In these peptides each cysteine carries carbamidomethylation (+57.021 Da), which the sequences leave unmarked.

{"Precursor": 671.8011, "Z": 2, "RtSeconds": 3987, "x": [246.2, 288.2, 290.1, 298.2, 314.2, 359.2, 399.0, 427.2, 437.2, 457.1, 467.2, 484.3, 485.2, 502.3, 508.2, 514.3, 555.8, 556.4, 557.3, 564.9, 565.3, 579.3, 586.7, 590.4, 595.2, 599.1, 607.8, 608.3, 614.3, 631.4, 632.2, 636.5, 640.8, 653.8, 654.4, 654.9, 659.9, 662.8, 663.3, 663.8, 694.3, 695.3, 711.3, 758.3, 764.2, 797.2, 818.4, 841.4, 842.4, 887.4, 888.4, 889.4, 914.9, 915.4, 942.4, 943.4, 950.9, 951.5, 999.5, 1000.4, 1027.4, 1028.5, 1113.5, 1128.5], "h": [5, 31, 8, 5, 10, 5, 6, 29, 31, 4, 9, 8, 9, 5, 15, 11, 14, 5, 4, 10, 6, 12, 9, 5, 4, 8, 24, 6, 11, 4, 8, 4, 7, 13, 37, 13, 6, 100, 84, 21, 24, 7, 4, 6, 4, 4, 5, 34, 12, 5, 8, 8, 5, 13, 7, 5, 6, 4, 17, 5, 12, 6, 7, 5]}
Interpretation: GATNGTFDAAFDR [99%]
Modified residues: none
Elemental formula: C57H83N17O21
Monoisotopic mass: 1341.5949 Da
Mass error: -5.4 ppm
Share of listed intensity explained: 43%
Bond coverage: 10 of 12
Protein match: Thiopurine S-methyltransferase (AB1Y20_019761, A0AB34JVJ3)
Measured neutral mass: 1341.588 Da
Annotated peaks: 290.1 y2, 437.2 y3, 484.3 b6-18, 485.2 b6-17, 502.3 b6, 508.2 y4, 579.3 y5, 607.8 y11^2+, 631.4 b7-18, 632.2 b7-17, 662.8 precursor-18^2+, 694.3 y6, 695.3 y6 M+1, 764.2 b8, 818.4 b9-17, 841.4 y7, 842.4 y7 M+1, 888.4 b10-18, 942.4 y8, 999.5 y9, 1000.4 y9 M+1, 1113.5 y10

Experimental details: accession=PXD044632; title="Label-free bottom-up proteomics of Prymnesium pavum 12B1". Sample organism: Prymnesium parvum. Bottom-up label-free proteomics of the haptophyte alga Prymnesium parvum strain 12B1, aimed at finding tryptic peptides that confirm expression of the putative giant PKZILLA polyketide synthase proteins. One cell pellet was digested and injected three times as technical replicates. Conditions of this sample: strain: 12B1; material: lyophilized cell pellet; extract: tryptic peptides (urea/SDS lysate). Protein digestion was performed with trypsin. The peptide ions were fragmented by CID; the mass spectrometer was Orbitrap Fusion. Low-resolution MS/MS; allow 0.5 m/z on fragment masses.